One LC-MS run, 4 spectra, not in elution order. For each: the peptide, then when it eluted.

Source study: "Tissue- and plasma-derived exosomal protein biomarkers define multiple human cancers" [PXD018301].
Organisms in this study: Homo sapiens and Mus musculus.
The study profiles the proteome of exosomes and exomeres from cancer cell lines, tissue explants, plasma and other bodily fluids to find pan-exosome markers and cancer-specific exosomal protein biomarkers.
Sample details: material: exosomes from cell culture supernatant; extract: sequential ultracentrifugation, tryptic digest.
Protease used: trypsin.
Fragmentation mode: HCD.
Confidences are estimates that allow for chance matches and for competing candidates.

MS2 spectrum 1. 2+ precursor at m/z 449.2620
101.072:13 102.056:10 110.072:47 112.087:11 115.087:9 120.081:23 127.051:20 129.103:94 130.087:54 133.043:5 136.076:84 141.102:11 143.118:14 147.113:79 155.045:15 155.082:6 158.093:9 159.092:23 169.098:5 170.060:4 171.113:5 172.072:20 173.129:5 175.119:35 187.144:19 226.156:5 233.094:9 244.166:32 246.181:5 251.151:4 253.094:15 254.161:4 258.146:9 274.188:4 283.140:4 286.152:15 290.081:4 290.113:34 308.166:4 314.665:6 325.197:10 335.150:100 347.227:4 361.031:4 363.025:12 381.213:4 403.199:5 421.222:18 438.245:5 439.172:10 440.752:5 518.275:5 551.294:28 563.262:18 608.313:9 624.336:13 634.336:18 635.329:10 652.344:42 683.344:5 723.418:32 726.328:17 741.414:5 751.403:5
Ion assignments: 102.056 immonium E, 112.087 immonium R-NH3, 129.103 y1-H2O, 130.087 y1-NH3, 147.113 y1, 246.181 y2, 254.161 b2, 308.166 b3-NH3, 325.197 b3, 347.227 y3, 440.752 precursor-NH3++, 551.294 b5, 634.336 b6-H2O, 652.344 b6, 723.418 a7, 741.414 y7, 751.403 b7
Rank 1: RPAPETVK (99%)
RT (min): 45.1

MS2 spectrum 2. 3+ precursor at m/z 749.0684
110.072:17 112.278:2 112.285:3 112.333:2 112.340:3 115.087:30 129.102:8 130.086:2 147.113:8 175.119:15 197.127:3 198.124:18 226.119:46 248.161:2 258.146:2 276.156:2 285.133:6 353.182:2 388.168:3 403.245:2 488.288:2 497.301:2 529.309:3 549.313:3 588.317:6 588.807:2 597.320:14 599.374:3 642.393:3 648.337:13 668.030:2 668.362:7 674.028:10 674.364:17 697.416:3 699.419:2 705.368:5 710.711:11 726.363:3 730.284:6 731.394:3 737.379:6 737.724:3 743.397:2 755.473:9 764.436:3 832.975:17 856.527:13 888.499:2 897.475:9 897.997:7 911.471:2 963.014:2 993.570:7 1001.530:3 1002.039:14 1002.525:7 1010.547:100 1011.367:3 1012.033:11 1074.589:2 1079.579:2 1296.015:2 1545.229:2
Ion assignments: 110.072 immonium H, 175.119 y1, 197.127 internal-PV, 198.124 a2, 226.119 b2, 488.288 y9-H2O++, 497.301 y9++, 529.309 y5, 642.393 y6, 674.028 y17+++, 674.364 y17+++ isotope, 743.397 precursor-NH3+++, 755.473 y7, 764.436 y13++, 832.975 y14++, 856.527 y8, 888.499 y15-H2O++, 993.570 y9, 1001.530 y17-H2O++, 1002.039 y17-NH3++, 1010.547 y17++, 1074.589 y18++
Rank 1: PQPEEHRIQHHTLLASPVR (99%)
RT (min): 53.8

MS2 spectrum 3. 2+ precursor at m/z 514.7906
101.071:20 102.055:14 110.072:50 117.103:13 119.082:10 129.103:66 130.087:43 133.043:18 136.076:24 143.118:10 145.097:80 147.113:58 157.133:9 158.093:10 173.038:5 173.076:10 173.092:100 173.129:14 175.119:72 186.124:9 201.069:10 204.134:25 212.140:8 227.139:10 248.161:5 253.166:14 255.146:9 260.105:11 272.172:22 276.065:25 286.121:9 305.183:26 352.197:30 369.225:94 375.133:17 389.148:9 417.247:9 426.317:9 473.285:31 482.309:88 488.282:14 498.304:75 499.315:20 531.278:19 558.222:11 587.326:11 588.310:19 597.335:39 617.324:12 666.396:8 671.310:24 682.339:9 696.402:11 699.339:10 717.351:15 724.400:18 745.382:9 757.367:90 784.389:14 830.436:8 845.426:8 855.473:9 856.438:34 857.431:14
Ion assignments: 102.055 immonium E, 129.103 y1-H2O, 130.087 y1-NH3, 147.113 y1, 186.124 y2-H2O, 204.134 y2, 253.166 b2-NH3, 305.183 y3, 498.304 b4, 531.278 y5, 696.402 a6, 724.400 b6
Rank 1: IRLDPETGK (98%)
RT (min): 49.3

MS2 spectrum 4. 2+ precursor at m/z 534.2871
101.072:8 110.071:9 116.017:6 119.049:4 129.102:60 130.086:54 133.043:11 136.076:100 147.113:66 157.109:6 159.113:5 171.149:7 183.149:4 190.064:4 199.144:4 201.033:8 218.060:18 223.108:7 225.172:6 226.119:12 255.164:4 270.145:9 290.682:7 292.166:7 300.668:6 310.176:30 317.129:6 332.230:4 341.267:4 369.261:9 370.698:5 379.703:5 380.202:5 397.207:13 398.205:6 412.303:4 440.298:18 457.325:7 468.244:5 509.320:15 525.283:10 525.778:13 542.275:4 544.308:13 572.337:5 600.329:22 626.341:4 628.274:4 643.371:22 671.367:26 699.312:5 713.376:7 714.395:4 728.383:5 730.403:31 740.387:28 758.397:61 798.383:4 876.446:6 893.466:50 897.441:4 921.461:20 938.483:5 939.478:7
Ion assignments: 129.102 y1-H2O, 130.086 y1-NH3, 133.043 immonium C(cam), 136.076 immonium Y, 147.113 y1, 292.166 y2-H2O, 300.668 b5++, 310.176 y2, 341.267 a3, 369.261 b3, 370.698 b7-H2O++, 379.703 b7++, 397.207 y3, 412.303 a4, 440.298 b4, 468.244 y4, 525.283 precursor-H2O++, 525.778 precursor-NH3++, 572.337 a5, 600.329 b5, 628.274 y5, 643.371 a6, 671.367 b6, 699.312 y6, 730.403 a7, 740.387 b7-H2O, 758.397 b7, 798.383 y7, 893.466 a8, 921.461 b8
Rank 1: RIVAC[+57.0215]ASYK (99%)
RT (min): 36.9